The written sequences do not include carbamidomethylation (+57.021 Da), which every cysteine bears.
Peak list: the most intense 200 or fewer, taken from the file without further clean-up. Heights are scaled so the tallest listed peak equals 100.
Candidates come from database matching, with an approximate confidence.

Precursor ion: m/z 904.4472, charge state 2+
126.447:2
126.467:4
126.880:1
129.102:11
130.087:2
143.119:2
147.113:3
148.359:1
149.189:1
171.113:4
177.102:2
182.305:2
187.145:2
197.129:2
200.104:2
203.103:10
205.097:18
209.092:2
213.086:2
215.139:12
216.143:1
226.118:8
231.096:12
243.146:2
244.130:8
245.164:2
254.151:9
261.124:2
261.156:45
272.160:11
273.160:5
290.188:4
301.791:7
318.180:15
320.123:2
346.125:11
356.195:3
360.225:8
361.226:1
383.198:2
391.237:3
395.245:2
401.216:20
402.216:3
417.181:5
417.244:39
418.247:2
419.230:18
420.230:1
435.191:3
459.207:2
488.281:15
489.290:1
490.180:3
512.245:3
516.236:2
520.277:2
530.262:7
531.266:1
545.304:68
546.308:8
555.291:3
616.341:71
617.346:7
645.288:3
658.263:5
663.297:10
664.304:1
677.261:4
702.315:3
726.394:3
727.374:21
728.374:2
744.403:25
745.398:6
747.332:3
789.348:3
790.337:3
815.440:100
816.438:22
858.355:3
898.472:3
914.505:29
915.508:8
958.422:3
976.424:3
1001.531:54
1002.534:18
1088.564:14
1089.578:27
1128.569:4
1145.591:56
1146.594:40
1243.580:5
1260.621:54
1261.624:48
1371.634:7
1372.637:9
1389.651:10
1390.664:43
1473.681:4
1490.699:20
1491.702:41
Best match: FGITEDGSSVAQAGAGVNK (prob. 99%)
Modifications: none | Elemental formula: C76H122N22O29 | Calculated mass: 1806.8748 Da | Error: +2.8 ppm | Matched intensity: 82% | Backbone bonds with an ion: 17 of 18 | From protein: RNA helicase (SMACR_06726, A0A8S8ZT59) | Organism: Sordaria macrospora | Measured neutral mass: 1806.880 Da | Residues whose order the peaks leave open: F1-G2
What each peak is: 129.102 y1-H2O+, 130.087 y1-NH3+, 143.119 GI-CO internal, 147.113 y1+, 171.113 GI internal, 177.102 a2+, 187.145 IT-CO internal, 197.129 IT-H2O internal, 200.104 AQ internal, 203.103 TE-CO internal, 205.097 b2+, 213.086 TE-H2O internal, 215.139 IT internal, 216.143 IT internal isotope, 231.096 TE internal, 243.146 y2-H2O+, 244.130 y2-NH3+, 254.151 GIT-H2O internal, 261.156 y2+, 272.160 GIT internal, 290.188 a3+, 318.180 b3+, 346.125 TED internal, 360.225 y3+, 361.226 y3+ isotope, 401.216 b4-H2O+, 417.244 y4+, 418.247 y4+ isotope, 419.230 b4+, 420.230 b4+ isotope, 459.207 ITED internal, 488.281 y5+, 530.262 b5-H2O+, 531.266 b5-H2O+ isotope, 545.304 y6+, 546.308 y6+ isotope, 616.341 y7+, 617.346 y7+ isotope, 645.288 b6-H2O+, 663.297 b6+, 664.304 b6+ isotope, 702.315 b7-H2O+, 727.374 y8-NH3+, 728.374 y8-NH3+ isotope, 744.403 y8+, 789.348 b8-H2O+, 815.440 y9+, 816.438 y9+ isotope, 914.505 y10+, 915.508 y10+ isotope, 1001.531 y11+, 1002.534 y11+ isotope, 1088.564 y12+, 1128.569 y13-NH3+, 1145.591 y13+, 1146.594 y13+ isotope, 1243.580 y14-NH3+, 1260.621 y14+, 1261.624 y14+ isotope, 1371.634 y15-H2O+, 1372.637 y15-NH3+, 1389.651 y15+, 1473.681 y16-NH3+, 1490.699 y16+

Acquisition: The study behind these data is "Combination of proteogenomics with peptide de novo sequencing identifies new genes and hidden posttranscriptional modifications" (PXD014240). Taxon: Sordaria macrospora. Conditions of this sample: strain: R19027 (wild type); genotype: wild type; genome: PRJNA391581; material: mycelium; time: 7 days; medium: BMM liquid medium; method: trypsin digestion, pH 8. Proteins were proteolysed with trypsin.